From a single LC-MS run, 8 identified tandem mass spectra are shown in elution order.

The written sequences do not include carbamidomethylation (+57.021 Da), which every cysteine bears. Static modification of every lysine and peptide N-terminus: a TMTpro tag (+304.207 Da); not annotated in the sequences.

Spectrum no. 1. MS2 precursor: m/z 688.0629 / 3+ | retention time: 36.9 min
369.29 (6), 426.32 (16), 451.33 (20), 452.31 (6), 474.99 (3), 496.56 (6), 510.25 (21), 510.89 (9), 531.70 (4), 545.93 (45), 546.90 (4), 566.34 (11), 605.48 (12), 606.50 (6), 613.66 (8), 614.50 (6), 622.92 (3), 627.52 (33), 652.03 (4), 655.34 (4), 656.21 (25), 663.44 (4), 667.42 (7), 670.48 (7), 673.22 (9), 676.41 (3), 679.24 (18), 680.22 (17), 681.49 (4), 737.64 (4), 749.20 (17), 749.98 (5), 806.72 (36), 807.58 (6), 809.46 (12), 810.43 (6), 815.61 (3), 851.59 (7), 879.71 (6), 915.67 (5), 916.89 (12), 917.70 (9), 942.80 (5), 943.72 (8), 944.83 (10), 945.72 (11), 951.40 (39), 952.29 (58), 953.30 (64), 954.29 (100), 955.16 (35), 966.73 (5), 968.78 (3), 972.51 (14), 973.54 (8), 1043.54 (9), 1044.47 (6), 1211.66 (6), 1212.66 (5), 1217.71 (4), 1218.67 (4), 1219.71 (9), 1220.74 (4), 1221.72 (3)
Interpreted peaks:
451.33	y1 +K
566.34	y2 +D
809.46	y4 +EN
972.51	y5 +Y
1043.54	y6 +A
1211.66	y8 +PA
737.64	b1 +K
369.29	b1(2+)
851.59	b2 +N
426.32	b2(2+)
474.99	b3(2+) +P
510.25	b4(2+) +A
545.93	b5(2+) +A
627.52	b6(2+) +Y
749.20	b8(2+) +EN
806.72	b9(2+) +D
452.31	y1 13C
810.43	y4 13C
973.54	y5 13C
1044.47	y6 13C
1212.66	y8 13C
Candidate: KNPAAYENDK
Match probability: 0.99

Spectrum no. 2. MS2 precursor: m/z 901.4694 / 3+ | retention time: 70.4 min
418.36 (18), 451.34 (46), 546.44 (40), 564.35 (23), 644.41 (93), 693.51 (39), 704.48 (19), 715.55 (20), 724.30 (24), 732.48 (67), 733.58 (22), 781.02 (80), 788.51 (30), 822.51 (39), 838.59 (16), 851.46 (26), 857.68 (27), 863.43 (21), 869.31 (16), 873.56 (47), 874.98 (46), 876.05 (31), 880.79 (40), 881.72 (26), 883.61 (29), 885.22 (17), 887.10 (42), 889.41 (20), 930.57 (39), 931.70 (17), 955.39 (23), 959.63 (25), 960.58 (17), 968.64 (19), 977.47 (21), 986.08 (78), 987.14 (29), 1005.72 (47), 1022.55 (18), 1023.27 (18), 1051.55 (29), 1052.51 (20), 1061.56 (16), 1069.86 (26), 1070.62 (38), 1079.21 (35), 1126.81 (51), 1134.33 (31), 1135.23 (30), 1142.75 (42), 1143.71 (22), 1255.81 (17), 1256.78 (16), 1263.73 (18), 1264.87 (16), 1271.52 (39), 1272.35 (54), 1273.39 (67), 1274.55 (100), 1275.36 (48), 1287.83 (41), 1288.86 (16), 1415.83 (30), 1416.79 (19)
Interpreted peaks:
451.34	y1 +K
564.35	y2 +I
693.51	y3 +E
822.51	y4 +E
959.63	y5 +H
1287.83	y8 +PAC
644.41	y8(2+)
724.30	y9(2+) +C
781.02	y10(2+) +L
838.59	y11(2+) +D
887.10	y12(2+) +P
986.08	y14(2+) +PT
1079.21	y15(2+) +W
418.36	b1 +L
546.44	b2 +Q
732.48	b3 +W
930.57	b5 +PT
1142.75	b7 +PD
1255.81	b8 +L
1415.83	b9 +C
1005.72	b14(2+)
1126.81	b16(2+) +EI
863.43	b12-H2O(2+)
704.48	a3
715.55	y9-H2O(2+) or b3-NH3
733.58	b3 13C
931.70	b5 13C
960.58	y5 13C
1143.71	b7 13C
1256.78	b8 13C
1288.86	y8 13C
1416.79	b9 13C
Candidate: LQWPTPDLCPACHEEIK
Match probability: 0.99

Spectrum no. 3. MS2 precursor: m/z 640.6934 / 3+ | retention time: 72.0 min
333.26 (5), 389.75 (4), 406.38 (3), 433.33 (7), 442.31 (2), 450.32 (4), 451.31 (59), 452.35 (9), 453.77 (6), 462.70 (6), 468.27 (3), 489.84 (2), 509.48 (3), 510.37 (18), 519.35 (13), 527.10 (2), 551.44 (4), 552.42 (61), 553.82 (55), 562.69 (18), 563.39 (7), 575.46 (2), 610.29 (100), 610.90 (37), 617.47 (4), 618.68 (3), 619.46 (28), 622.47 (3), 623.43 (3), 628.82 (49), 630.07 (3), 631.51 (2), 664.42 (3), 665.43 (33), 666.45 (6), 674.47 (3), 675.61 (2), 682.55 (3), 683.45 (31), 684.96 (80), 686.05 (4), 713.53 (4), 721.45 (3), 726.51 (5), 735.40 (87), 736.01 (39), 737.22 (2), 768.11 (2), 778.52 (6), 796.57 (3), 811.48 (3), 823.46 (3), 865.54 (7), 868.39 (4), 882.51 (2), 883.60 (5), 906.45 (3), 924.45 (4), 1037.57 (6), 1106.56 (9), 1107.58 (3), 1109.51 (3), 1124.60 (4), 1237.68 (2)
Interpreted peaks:
451.31	y1 +K
552.42	y2 +T
683.45	y3 +M
796.57	y4 +L
883.60	y5 +S
442.31	y5(2+)
468.27	b1 +Y
823.46	b4 +PEE
924.45	b5 +T
1037.57	b6 +L
519.35	b6(2+)
1124.60	b7 +S
562.69	b7(2+)
1237.68	b8 +L
619.46	b8(2+)
684.96	b9(2+) +M
735.40	b10(2+) +T
665.43	y3-H2O
778.52	y4-H2O
510.37	b6-H2O(2+)
1106.56	b7-H2O
553.82	b7-H2O(2+)
610.29	b8-H2O(2+)
452.35	y1 13C
1107.58	b7-H2O 13C
Candidate: YPEETLSLMTK
Match probability: 0.99

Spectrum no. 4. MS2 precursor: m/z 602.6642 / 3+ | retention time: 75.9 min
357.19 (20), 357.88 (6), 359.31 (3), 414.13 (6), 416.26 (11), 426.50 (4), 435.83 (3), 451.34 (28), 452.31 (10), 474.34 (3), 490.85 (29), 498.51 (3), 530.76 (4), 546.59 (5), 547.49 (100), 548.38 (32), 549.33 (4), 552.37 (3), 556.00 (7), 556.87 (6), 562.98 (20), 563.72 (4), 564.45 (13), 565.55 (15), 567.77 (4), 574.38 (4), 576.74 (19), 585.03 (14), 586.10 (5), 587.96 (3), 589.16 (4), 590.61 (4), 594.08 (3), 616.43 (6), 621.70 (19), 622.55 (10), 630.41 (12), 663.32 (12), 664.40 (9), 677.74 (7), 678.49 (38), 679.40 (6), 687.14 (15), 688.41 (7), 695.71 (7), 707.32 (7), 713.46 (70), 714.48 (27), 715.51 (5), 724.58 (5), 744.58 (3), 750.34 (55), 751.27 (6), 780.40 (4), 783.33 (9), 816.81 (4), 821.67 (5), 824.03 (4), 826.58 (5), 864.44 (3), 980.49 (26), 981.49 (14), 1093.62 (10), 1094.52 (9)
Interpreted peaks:
359.31	y3 +AIR
416.26	y4 +G
616.43	y6 +SI
713.46	y7 +P
357.19	y7(2+)
826.58	y8 +I
688.41	b3 +GYY
980.49	b5 +YE
490.85	b5(2+)
1093.62	b6 +I
547.49	b6(2+)
724.58	b10(2+)
630.41	b8-H2O(2+)
687.14	b9-H2O(2+)
714.48	y7 13C
981.49	b5 13C
Candidate: GYYYEIPSIGAIR
Match probability: 0.99

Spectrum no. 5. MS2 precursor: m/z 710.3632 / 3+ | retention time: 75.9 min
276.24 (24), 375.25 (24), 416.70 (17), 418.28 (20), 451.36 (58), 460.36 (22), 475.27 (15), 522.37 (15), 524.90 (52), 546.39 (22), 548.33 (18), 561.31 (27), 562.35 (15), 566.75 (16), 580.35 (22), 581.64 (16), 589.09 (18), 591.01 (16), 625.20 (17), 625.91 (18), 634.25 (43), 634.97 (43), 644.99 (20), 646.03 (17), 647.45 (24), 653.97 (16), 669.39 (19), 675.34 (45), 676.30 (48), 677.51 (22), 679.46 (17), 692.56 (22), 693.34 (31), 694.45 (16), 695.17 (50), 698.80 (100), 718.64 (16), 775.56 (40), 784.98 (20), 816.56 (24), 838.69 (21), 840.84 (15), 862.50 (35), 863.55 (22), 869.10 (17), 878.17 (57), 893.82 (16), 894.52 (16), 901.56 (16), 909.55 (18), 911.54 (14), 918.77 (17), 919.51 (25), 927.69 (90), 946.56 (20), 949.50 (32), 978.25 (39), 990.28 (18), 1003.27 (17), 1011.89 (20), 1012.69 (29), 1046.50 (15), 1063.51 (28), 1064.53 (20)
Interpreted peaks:
276.24	y2 +TR
375.25	y3 +V
561.31	y4 +W
676.30	y5 +D
862.50	y6 +W
949.50	y7 +S
1063.51	y8 +N
546.39	b3 +AVA
647.45	b4 +T
775.56	b5 +Q
919.51	b7 +GS
591.01	b9(2+) +FN
634.25	b10(2+) +S
784.98	b12(2+) +WD
878.17	b13(2+) +W
927.69	b14(2+) +V
978.25	b15(2+) +T
1046.50	y8-NH3
901.56	b7-H2O
524.90	b8-H2O(2+)
475.27	b2 or y7(2+)
863.55	y6 13C
1064.53	y8 13C
Candidate: AVATQGSFNSWDWVTR
Match probability: 0.99

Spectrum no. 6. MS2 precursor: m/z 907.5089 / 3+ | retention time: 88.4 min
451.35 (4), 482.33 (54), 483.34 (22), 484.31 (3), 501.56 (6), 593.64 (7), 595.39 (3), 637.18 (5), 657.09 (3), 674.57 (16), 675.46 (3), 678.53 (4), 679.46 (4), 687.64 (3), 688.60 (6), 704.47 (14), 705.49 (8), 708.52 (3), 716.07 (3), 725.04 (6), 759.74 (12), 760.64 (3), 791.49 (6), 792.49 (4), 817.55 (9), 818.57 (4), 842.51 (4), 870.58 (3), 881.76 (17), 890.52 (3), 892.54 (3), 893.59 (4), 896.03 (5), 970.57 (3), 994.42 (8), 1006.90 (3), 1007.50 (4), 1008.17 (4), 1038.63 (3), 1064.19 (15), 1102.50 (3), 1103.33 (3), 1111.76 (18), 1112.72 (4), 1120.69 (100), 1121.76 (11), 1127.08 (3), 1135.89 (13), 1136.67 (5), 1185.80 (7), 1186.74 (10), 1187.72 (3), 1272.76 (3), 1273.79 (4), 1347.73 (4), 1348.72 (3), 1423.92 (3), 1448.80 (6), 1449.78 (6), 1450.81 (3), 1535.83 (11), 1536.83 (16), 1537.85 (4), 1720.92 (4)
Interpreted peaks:
482.33	y4
595.39	y5 +I
708.52	y6 +L
501.56	y9(2+) +PPV
1185.80	y11 +PS
593.64	y11(2+)
1272.76	y12 +S
637.18	y12(2+)
687.64	y13(2+) +T
704.47	b4
817.55	b5 +I
1120.69	b8 +STD
1347.73	b10 +NL
674.57	b10(2+)
1448.80	b11 +T
725.04	b11(2+)
1535.83	b12 +S
1273.79	b22(2+)
716.07	b11-H2O(2+)
759.74	b12-H2O(2+)
483.34	y4 13C
705.49	b4 13C
818.57	b5 13C
1121.76	b8 13C
1348.72	b10 13C
1449.78	b11 13C
Candidate: DNLGISTDNLTSPSPPVLIPPLR
Match probability: 0.90

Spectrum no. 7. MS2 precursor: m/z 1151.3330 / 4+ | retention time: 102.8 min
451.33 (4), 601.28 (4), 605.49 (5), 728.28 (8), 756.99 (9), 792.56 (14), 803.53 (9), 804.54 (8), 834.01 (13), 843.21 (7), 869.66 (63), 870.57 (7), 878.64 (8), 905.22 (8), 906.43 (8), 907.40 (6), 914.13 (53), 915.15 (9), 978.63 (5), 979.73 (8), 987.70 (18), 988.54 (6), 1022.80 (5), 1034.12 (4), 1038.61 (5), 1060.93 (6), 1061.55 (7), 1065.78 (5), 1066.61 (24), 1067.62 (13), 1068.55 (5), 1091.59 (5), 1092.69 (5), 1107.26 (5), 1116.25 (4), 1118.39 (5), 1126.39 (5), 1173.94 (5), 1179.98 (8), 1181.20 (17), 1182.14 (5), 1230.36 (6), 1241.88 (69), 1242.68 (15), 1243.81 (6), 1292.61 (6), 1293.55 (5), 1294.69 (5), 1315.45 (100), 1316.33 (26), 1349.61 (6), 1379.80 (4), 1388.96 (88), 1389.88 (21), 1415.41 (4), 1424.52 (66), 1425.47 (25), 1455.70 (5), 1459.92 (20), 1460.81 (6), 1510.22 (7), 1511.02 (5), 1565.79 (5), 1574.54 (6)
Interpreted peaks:
451.33	y1 +K
1241.88	y19(2+)
1315.45	y20(2+) +F
1388.96	y21(2+) +F
1424.52	y22(2+) +A
1459.92	y23(2+) +A
1510.22	y24(2+) +T
1574.54	y26(2+) +GA
906.43	b6
1066.61	b7 +C
1292.61	b9 +PE
1455.70	b10 +Y
728.28	b10(2+)
756.99	b11(2+) +G
792.56	b12(2+) +A
914.13	b15(2+) +TAA
987.70	b16(2+) +F
1067.62	b7 13C
1293.55	b9 13C
Candidate: ATIANMCPEYGATAAFFPVDEVSITYLVQTGRDEEK
Match probability: 0.90

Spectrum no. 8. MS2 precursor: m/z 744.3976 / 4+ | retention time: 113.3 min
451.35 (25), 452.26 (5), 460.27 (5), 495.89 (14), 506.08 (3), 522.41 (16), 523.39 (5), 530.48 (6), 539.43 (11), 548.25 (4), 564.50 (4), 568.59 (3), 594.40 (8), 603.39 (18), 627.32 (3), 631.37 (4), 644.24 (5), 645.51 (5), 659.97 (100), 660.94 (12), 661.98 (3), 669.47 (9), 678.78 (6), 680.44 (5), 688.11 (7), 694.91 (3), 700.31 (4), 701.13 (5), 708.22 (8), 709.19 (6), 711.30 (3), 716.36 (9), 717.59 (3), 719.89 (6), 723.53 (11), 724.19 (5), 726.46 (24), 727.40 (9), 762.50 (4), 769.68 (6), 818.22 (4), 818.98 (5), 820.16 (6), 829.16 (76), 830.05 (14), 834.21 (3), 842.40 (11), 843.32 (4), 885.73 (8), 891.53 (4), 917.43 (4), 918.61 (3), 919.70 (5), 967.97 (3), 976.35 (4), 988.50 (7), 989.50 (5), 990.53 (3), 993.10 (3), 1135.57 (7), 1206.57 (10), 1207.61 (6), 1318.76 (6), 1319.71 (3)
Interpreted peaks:
451.35	y1 +K
522.41	y2 +A
669.47	y3 +F
829.16	y12(2+)
885.73	y13(2+) +L
993.10	y15(2+) +SQ
1206.57	y19(2+)
495.89	b6(2+)
539.43	b7(2+) +S
603.39	b8(2+) +Q
1318.76	b9 +L
659.97	b9(2+)
452.26	y1 13C
523.39	y2 13C
1319.71	b9 13C
Candidate: EEIQDASQLPPAFDLFEAFAK
Match probability: 0.90

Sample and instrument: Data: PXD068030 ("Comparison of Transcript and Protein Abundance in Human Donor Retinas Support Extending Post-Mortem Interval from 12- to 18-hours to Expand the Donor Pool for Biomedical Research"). The sample derives from Homo sapiens. Retina punches were lysed in SDS/TEAB by bead beating and sonication, then S-Trap trypsin digested and TMTpro 16-plex labelled. The mixture was split into 20 online high-pH fractions, then run on low-pH 140-min RP LC on an Orbitrap Eclipse with SPS-MS3. Experimental condition: material: retina (macular punch inferior to fovea); mixed in multiplex: post-mortem interval 12 h and 18 h, 7 donors; fraction: high pH fraction 29% acetonitrile. Digestion enzyme: trypsin. Setup: Orbitrap Eclipse, CID. Low-resolution MS/MS; allow 0.5 m/z on fragment masses.